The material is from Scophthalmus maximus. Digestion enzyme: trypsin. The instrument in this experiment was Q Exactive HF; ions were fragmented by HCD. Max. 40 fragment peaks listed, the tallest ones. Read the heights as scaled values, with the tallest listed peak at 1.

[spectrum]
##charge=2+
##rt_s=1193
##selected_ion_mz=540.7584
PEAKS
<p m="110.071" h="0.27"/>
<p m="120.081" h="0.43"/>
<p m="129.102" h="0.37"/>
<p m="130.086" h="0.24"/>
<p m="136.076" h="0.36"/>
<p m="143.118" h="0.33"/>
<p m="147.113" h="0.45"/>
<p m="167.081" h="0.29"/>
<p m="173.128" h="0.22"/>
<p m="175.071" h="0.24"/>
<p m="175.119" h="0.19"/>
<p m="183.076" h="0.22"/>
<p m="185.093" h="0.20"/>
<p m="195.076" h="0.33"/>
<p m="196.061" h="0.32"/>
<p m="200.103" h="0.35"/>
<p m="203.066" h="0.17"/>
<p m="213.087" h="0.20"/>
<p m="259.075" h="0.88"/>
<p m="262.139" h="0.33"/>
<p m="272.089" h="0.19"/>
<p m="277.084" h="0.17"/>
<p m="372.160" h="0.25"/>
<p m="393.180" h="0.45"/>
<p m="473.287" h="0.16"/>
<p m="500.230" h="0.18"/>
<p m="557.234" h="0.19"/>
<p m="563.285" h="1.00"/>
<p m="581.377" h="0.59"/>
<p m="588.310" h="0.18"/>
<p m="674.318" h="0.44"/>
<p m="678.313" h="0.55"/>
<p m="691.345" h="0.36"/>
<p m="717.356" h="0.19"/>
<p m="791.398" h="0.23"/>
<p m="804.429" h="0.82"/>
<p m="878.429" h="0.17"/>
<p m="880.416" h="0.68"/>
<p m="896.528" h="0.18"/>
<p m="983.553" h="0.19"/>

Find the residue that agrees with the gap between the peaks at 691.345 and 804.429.
A residue mass of 113.084, that of leucine or isoleucine (L/I), matches the observed gap of 113.084.

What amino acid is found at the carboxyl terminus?
Lysine (K)

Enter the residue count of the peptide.
Residues: 9.

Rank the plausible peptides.
EM(+15.99)LQGIMDK (prob. 99%)

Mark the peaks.
129.102 = y1-H2O, 130.086 = y1-NH3, 147.113 = y1, 213.087 = b2-CH4SO, 259.075 = b2-H2O, 262.139 = y2, 277.084 = b2, 372.160 = b3-H2O, 393.180 = y3, 557.234 = b5-H2O, 563.285 = y5, 674.318 = y6-NH3, 691.345 = y6, 804.429 = y7